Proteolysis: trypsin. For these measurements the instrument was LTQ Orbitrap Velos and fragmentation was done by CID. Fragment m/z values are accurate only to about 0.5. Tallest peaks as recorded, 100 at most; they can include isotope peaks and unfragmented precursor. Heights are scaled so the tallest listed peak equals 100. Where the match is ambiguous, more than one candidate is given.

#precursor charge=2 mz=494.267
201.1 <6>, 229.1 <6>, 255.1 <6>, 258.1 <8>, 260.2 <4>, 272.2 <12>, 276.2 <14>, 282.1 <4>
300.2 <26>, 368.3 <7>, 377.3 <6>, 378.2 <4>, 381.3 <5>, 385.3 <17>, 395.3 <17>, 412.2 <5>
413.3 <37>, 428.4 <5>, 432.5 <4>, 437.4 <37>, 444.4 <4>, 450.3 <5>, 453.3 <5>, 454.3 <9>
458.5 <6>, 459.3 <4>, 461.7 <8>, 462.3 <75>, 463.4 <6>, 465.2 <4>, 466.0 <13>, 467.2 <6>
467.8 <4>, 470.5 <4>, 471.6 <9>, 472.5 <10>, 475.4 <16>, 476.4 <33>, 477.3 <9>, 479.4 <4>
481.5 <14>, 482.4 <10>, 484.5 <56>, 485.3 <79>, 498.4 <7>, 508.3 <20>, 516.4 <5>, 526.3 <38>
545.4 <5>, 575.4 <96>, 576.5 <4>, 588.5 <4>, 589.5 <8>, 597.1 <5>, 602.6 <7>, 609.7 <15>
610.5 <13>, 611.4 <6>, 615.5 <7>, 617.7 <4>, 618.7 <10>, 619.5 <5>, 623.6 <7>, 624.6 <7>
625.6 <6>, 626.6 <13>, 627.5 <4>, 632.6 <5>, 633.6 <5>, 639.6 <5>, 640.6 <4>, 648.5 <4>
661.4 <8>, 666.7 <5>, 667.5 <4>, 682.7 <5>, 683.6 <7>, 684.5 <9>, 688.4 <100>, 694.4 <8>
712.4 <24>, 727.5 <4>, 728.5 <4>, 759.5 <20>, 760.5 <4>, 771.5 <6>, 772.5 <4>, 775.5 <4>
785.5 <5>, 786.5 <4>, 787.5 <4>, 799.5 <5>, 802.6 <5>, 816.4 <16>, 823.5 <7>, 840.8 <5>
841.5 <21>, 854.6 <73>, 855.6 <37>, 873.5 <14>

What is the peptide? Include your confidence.
GGGGALLWEK (secure)

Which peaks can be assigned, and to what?
229.1 [b4], 258.1 [y2-H2O], 272.2 [a5], 276.2 [y2], 282.1 [b5-H2O], 300.2 [b5], 385.3 [a6], 395.3 [b6-H2O], 413.3 [b6], 437.4 [y8²⁺], 462.3 [y3], 463.4 [y3 M+1], 466.0 [y9²⁺], 485.3 [p-H2O²⁺], 508.3 [b7-H2O], 526.3 [b7], 575.4 [y4], 576.5 [y4 M+1], 688.4 [y5], 694.4 [b8-H2O], 712.4 [b8], 759.5 [y6], 760.5 [y6 M+1], 816.4 [y7], 823.5 [b9-H2O], 841.5 [b9], 873.5 [y8]